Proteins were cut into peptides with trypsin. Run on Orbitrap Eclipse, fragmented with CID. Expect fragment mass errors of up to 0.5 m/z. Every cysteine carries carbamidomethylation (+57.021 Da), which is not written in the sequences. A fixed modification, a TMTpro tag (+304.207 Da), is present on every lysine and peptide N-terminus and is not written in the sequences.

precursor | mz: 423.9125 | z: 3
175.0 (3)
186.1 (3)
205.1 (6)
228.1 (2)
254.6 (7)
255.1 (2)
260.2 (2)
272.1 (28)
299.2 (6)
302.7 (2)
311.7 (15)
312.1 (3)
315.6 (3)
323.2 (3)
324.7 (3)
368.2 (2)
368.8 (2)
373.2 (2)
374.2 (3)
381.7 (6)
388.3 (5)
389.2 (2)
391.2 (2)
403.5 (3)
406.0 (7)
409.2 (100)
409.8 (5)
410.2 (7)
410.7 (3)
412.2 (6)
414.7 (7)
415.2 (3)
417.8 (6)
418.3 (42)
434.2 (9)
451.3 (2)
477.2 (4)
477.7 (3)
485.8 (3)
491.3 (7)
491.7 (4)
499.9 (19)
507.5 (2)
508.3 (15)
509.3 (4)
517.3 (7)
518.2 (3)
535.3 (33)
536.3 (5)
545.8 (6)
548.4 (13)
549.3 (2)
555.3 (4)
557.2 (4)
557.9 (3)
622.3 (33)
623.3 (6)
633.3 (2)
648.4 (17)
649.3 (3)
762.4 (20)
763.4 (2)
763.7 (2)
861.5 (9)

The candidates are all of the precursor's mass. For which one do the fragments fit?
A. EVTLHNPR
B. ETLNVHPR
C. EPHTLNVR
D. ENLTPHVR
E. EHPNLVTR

Pick B, ETLNVHPR. Compare the matched b and y ions: 7 for A, 17 for B, 5 for C, 7 for D and 4 for E.

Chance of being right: 0.99
Labelled peaks: 175.0 [y1] | 254.6 [y4++] | 272.1 [y2] | 311.7 [y5++] | 368.2 [y6++] | 381.7 [b4++] | 391.2 [y3-H2O] | 409.2 [y3] | 418.3 [parent-H2O+++] | 434.2 [b1] | 499.9 [b6++] | 508.3 [y4] | 509.3 [y4 13C] | 517.3 [b2-H2O] | 518.2 [b2-H2O 13C] | 535.3 [b2] | 536.3 [b2 13C] | 548.4 [b7++] | 622.3 [y5] | 623.3 [y5 13C] | 648.4 [b3] | 649.3 [b3 13C] | 762.4 [b4] | 763.4 [b4 13C] | 861.5 [b5]